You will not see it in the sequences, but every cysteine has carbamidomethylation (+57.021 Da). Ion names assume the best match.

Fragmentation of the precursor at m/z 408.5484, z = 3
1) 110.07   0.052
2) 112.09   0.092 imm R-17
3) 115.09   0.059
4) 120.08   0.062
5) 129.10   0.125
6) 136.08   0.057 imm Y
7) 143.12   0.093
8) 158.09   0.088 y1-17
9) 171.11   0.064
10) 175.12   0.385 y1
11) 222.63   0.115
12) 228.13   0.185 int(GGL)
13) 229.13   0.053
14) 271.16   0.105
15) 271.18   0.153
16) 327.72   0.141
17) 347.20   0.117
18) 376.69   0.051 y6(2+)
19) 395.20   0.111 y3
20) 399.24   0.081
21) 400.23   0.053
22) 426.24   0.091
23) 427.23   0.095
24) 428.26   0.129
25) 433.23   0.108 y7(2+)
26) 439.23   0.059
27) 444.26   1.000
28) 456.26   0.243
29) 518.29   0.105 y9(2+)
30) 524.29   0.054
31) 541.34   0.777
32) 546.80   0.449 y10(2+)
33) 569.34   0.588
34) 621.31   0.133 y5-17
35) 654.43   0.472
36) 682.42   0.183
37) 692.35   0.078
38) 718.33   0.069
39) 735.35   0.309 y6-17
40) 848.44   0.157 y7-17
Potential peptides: {"MGGLLNSRYGR": "99%"}
Mods: none; Chemical formula: C51H86N18O15S; Calculated monoisotopic mass: 1222.6241 Da; Mass error: -0.6 ppm; Cleavages seen: 6 of 10; Neutral mass: 1222.623 Da; Order not fixed by the main ion series: G3-L4, N6-R8, Y9-G10

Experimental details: Sample conditions: run type: standard. Fragmentation was done with HCD. The peptides are synthetic standards.